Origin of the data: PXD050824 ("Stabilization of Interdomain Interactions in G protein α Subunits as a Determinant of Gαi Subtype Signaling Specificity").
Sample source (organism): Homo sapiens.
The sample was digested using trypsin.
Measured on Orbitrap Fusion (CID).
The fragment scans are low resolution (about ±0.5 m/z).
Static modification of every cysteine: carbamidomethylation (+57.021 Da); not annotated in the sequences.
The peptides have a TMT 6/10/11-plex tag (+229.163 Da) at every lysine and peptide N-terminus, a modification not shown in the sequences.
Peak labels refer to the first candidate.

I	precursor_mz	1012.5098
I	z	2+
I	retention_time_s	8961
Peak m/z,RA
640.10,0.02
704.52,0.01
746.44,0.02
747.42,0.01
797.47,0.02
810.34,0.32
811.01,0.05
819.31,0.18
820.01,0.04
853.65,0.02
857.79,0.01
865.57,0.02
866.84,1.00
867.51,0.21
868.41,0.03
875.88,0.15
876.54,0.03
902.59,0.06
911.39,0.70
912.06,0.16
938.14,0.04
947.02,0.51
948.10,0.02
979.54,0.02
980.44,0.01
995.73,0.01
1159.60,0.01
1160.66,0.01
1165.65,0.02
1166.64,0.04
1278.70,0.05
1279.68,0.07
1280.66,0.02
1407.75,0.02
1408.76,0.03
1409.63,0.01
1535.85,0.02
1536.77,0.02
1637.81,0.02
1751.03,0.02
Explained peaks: 1278.70 -> b8, 979.54 -> b6, 865.57 -> b5, 1165.65 -> b7, 746.44 -> y7, 1407.75 -> b9, 980.44 -> b6 isotope, 747.42 -> y7 isotope
Top hit: VCNYVNWIQ[Deamidated]QTIAAN
How sure: toss-up, 60%
Close rivals: VCNYVN[Deamidated]WIQQTIAAN (long shot, 25%)